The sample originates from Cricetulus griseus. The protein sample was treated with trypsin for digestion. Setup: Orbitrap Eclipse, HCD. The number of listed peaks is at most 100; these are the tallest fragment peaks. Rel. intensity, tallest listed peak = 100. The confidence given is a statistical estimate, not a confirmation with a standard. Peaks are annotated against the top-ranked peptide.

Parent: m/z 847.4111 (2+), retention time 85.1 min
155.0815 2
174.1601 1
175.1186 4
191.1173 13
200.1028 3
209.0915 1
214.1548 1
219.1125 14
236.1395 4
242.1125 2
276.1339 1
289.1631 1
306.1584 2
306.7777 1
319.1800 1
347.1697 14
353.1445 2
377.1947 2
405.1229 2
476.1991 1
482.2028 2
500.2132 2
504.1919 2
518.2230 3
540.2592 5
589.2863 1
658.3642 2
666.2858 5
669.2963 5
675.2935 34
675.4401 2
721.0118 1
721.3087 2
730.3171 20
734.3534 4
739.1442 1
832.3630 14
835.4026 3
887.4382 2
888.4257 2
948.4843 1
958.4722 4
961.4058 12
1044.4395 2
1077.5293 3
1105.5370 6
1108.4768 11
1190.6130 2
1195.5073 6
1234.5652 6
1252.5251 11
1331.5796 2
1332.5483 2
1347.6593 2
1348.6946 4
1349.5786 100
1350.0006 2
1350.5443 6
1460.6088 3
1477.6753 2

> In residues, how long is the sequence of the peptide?
The peptide is 15 residues long.

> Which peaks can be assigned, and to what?
  175.1186 y1+
  191.1173 a2+
  219.1125 b2+
  289.1631 y2+
  319.1800 a3+
  347.1697 b3+
  589.2863 b5+
  658.3642 y6+
  887.4382 y8+
  958.4722 y9+
  1105.5370 y10+
  1234.5652 y11+
  1347.6593 y12+

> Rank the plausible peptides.
AFQIEFANDQGAINR
Confidence: 0.99
Likely co-fragmented peptide: FAQPGSFEYEYAMR, charge 2, m/z 848.37; its peaks: y2+ 306.1584, y3+ 377.1947, y4+ 540.2592, y6+ 832.3630, y7+ 961.4058, y8+ 1108.4768, y9+ 1195.5073, y10+ 1252.5251, y11+ 1349.5786